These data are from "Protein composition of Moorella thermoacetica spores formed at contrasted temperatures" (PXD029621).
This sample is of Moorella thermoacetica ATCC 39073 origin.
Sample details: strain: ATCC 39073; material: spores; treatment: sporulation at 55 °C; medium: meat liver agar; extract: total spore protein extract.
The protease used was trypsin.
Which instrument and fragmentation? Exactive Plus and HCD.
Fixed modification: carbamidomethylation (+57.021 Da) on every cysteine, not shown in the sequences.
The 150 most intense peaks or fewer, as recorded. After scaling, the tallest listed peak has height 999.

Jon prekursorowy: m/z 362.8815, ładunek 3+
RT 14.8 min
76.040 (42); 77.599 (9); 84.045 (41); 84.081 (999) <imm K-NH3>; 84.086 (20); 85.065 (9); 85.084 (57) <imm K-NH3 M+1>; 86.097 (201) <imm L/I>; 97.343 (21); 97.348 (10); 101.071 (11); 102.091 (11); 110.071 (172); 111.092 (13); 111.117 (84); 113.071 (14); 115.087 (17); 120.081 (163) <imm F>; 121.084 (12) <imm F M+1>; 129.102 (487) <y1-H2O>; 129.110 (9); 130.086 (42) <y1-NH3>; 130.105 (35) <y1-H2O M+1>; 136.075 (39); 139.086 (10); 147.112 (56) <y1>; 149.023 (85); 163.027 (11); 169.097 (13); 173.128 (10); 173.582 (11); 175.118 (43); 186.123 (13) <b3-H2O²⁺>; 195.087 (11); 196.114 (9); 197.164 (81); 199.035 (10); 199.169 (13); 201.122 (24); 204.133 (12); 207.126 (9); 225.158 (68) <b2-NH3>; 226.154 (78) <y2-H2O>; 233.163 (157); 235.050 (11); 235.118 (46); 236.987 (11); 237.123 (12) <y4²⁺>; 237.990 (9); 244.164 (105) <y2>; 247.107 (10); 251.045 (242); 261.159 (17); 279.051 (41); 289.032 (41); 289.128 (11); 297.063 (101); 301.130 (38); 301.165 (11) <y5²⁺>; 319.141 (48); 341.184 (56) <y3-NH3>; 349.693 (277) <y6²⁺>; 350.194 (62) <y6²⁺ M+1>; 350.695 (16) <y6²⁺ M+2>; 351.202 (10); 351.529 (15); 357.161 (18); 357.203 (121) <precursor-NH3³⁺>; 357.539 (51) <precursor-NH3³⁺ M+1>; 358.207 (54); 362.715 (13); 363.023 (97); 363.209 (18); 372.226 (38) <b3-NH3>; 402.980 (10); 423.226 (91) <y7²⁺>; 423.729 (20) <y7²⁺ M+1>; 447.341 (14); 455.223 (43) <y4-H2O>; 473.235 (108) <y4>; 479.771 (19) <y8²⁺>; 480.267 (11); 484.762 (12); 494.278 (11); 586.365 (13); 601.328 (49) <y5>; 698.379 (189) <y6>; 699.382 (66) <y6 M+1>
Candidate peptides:
#1 KLFPKDNPK | 0.99
Modified residues: none
Theoretical neutral mass: 1085.6233 Da
Explained intensity: 64%
Source protein: Oxalate oxidoreductase subunit beta (Moth_1591, Q2RI42)
Protein positions: 172-180
Species: Moorella thermoacetica
Order not shown by the fragments: D6-N7